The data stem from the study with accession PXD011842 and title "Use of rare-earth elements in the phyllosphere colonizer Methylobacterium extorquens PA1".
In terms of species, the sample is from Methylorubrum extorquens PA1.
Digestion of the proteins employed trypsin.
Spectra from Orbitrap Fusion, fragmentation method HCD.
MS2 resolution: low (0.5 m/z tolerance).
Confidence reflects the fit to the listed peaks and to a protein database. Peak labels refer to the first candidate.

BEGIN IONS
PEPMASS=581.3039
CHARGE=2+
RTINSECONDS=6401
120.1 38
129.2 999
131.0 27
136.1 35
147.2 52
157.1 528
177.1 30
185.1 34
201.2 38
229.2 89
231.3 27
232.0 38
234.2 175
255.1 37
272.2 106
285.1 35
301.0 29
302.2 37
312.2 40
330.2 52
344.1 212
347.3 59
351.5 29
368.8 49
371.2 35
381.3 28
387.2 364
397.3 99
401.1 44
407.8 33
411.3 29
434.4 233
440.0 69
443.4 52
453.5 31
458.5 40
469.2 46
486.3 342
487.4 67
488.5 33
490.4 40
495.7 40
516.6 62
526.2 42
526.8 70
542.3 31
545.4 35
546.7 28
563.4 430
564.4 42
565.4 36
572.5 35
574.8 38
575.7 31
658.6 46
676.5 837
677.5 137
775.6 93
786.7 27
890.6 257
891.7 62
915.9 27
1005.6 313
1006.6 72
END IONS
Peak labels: y1 +K = 147.2 | y2 +S = 234.2 | y3 +L = 347.3 | y4 +S = 434.4 | y5 +E = 563.4 | y6 +I = 676.5 | y7 +V = 775.6 | y8 +D = 890.6 | y9 +D = 1005.6 | b1 +(carb)-I = 157.1 | b2 +D = 272.2 | b3 +D = 387.2 | b4 +V = 486.3 | y5-H2O = 545.4 | a1 = 129.2 | b4 isotope = 487.4 | y5 isotope = 564.4 | y6 isotope = 677.5 | y8 isotope = 891.7 | y9 isotope = 1006.6
Leading candidate: (carb)-IDDVIESLSK, highly likely
Modified residues: carbamylation on the N-terminus
Theoretical neutral mass: 1160.5925 Da
Error: +0.7 ppm
Matched intensity: 73%
Cleavages seen: 9 of 9
Residues the ladder does not order: none